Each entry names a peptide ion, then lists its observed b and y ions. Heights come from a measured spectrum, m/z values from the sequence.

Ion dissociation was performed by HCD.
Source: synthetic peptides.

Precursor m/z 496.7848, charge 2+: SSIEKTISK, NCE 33
147.11 | 50 [y1]; 175.07 | 28 [b2]; 234.14 | 65 [y2]; 288.16 | 7 [b3]; 347.23 | 12 [y3]; 353.21 | 4 [y6^2]; 409.75 | 43 [y7^2]; 417.20 | 8 [b4];
448.28 | 26 [y4]; 453.27 | 39 [y8^2]; 545.29 | 4 [b5]; 576.37 | 44 [y5]; 646.34 | 17 [b6]; 705.41 | 100 [y6]; 759.42 | 9 [b7]; 818.50 | 38 [y7];
846.46 | 6 [b8]; 905.53 | 6 [y8]

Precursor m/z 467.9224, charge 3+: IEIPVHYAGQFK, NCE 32
147.11 | 12 [y1]; 243.13 | 59 [b2]; 294.18 | 15 [y2]; 345.20 | 1 [b6^2]; 356.22 | 1 [b3]; 422.24 | 1 [y3]; 425.71 | 100 [y7^2]; 453.27 | 1 [b4];
475.25 | 12 [y8^2]; 479.26 | 11 [y4]; 523.77 | 85 [y9^2]; 550.30 | 24 [y5]; 580.32 | 15 [y10^2]; 628.33 | 1 [b11^2]; 644.84 | 2 [y11^2]; 689.40 | 1 [b6];
713.36 | 34 [y6]; 850.42 | 28 [y7]; 949.49 | 8 [y8]; 1046.54 | 15 [y9]

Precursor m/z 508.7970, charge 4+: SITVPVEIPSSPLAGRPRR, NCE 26
175.12 | 3 [y1]; 201.12 | 17 [b2]; 302.17 | 11 [b3]; 308.19 | 1 [y8^3]; 398.57 | 9 [y11^3]; 401.24 | 4 [b4]; 436.26 | 1 [y12^3]; 461.79 | 2 [y8^2];
505.30 | 2 [y9^2]; 512.30 | 1 [y14^3]; 544.65 | 100 [y15^3]; 548.82 | 3 [y10^2]; 577.67 | 6 [y16^3]; 584.37 | 2 [y4]; 597.35 | 85 [y11^2]; 653.89 | 14 [y12^2];
718.41 | 36 [y13^2]; 726.40 | 1 [b7]; 767.94 | 6 [y14^2]; 816.47 | 14 [y15^2]

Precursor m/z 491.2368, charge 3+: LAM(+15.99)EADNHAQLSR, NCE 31
175.12 | 33 [y1]; 185.13 | 41 [b2]; 262.15 | 16 [y2]; 332.16 | 10 [b3]; 356.20 | 7 [y6^2]; 375.24 | 14 [y3]; 413.22 | 30 [y7^2]; 470.73 | 22 [y8^2];
503.29 | 26 [y4]; 506.25 | 62 [y9^2]; 570.77 | 77 [y10^2]; 574.33 | 43 [y5]; 644.29 | 100 [y11^2]; 679.81 | 84 [y12^2]; 711.39 | 15 [y6]; 825.43 | 8 [y7];
940.46 | 9 [y8]; 1011.50 | 9 [y9]

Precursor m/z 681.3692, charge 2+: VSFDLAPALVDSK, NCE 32
147.11 | 1 [y1]; 187.11 | 16 [b2]; 234.14 | 10 [y2]; 334.18 | 1 [b3]; 349.17 | 13 [y3]; 365.21 | 4 [y7^2]; 400.73 | 1 [y8^2]; 448.24 | 11 [y4];
449.20 | 11 [b4]; 561.32 | 8 [y5]; 562.29 | 2 [b5]; 632.36 | 4 [y6]; 633.32 | 2 [b6]; 729.41 | 100 [y7]; 800.45 | 44 [y8]; 913.54 | 17 [y9];
1028.56 | 19 [y10]; 1175.63 | 8 [y11]; 1262.66 | 6 [y12]

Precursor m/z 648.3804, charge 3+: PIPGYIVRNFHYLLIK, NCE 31
147.11 | 9 [y1]; 211.14 | 23 [b2]; 260.20 | 8 [y2]; 373.28 | 7 [y3]; 486.36 | 5 [y4]; 528.28 | 1 [b5]; 579.33 | 1 [b10^2]; 649.43 | 4 [y5];
651.89 | 2 [y10^2]; 708.43 | 3 [y11^2]; 729.39 | 2 [b12^2]; 785.93 | 1 [b13^2]; 786.49 | 2 [y6]; 789.96 | 4 [y12^2]; 818.47 | 13 [y13^2]; 867.00 | 100 [y14^2];
1047.60 | 1 [y8]; 1203.70 | 1 [y9]

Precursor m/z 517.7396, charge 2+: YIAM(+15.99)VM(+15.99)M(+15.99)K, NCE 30
147.11 | 2 [y1]; 277.15 | 35 [b2]; 294.15 | 7 [y2]; 344.15 | 4 [y5^2]; 348.19 | 6 [b3]; 379.67 | 11 [y6^2]; 436.21 | 6 [y7^2]; 441.18 | 12 [y3];
495.23 | 2 [b4]; 540.25 | 18 [y4]; 687.29 | 16 [y5]; 758.32 | 100 [y6]; 871.41 | 8 [y7]

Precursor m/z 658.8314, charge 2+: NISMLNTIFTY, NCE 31
182.08 | 64 [y1]; 228.13 | 42 [b2]; 283.13 | 100 [y2]; 315.17 | 5 [b3]; 430.20 | 13 [y3]; 446.21 | 12 [b4]; 559.29 | 15 [b5]; 673.33 | 9 [b6];
758.37 | 3 [y6]; 774.38 | 19 [b7]; 871.46 | 4 [y7]; 887.47 | 9 [b8]; 1034.53 | 8 [b9]

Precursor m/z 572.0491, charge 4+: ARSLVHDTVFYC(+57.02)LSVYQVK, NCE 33
147.11 | 18 [y1]; 246.18 | 12 [y2]; 374.24 | 9 [y3]; 390.21 | 19 [b7^2]; 440.74 | 57 [b8^2]; 490.27 | 86 [b9^2]; 527.33 | 11 [b5]; 537.30 | 51 [y4];
563.80 | 100 [b10^2]; 636.37 | 26 [y5]; 645.34 | 41 [b11^2]; 664.39 | 5 [b6]; 723.40 | 75 [y6]; 725.35 | 17 [b12^2]; 779.42 | 6 [b7]; 825.41 | 3 [b14^2];
836.49 | 23 [y7]; 880.46 | 3 [b8]; 979.53 | 13 [b9]; 996.52 | 7 [y8]; 1126.60 | 7 [b10]; 1289.66 | 6 [b11]

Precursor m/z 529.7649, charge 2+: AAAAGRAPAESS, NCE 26
106.05 | 20 [y1]; 143.08 | 45 [b2]; 193.08 | 85 [y2]; 214.12 | 43 [b3]; 285.16 | 26 [b4]; 433.73 | 30 [b10^2]; 458.73 | 46 [y10^2]; 477.24 | 53 [b11^2];
490.21 | 17 [y5]; 569.32 | 26 [b7]; 737.41 | 28 [b9]; 774.37 | 75 [y8]; 845.41 | 39 [y9]; 866.45 | 100 [b10]; 916.45 | 58 [y10]; 953.48 | 13 [b11]